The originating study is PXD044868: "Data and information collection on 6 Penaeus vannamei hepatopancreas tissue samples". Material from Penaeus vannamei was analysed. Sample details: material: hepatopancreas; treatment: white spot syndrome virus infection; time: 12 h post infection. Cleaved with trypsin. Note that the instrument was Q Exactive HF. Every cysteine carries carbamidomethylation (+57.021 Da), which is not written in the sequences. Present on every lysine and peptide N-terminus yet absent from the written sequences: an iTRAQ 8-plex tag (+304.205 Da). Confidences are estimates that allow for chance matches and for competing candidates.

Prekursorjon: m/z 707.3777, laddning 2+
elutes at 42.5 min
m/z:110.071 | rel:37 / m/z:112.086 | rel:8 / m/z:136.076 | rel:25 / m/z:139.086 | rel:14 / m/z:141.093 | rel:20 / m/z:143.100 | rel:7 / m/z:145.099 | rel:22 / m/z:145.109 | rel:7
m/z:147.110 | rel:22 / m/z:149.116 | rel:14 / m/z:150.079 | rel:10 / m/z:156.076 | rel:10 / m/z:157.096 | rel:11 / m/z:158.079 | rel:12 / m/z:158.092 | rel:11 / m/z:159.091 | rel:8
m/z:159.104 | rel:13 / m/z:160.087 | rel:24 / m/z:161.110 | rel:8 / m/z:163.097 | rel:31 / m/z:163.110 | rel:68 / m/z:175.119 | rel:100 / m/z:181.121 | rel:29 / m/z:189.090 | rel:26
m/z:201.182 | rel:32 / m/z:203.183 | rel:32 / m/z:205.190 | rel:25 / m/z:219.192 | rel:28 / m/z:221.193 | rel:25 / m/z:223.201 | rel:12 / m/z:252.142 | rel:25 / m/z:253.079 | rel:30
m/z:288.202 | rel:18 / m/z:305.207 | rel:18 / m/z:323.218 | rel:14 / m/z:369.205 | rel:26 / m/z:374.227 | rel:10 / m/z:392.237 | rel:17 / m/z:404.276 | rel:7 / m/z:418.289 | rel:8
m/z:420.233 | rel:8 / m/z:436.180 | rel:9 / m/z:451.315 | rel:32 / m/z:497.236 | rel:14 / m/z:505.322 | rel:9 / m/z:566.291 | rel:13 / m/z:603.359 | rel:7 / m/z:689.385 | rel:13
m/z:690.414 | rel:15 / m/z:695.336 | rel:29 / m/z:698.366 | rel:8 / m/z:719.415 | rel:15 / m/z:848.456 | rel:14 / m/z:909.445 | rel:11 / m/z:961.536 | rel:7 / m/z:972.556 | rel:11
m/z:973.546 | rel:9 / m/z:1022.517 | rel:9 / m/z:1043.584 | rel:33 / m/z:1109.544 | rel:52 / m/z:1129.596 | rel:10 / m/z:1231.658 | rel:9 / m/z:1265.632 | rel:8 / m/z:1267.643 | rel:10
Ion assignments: y1 175.119; y4 566.291; y5 695.336; y7 909.445; y8 1022.517; b1 392.237; b2 505.322; b4 719.415; b5 848.456; b6 961.536; y1-NH3 158.092; y3-NH3 436.180; precursor-H2O^2 698.366; immonium R-NH3 112.086; immonium Y 136.076
Peptide matches:
1) SLVDEIYDR - 0.99
Calculated monoisotopic mass: 1412.7454 Da
Mass error: -3.2 ppm
Matched intensity: 23%
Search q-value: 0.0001
Organism: Penaeus vannamei
Precursor neutral mass: 1412.741 Da
Termini: one end was not made by the enzyme
Order taken from the database: V3-D4, Y7-D8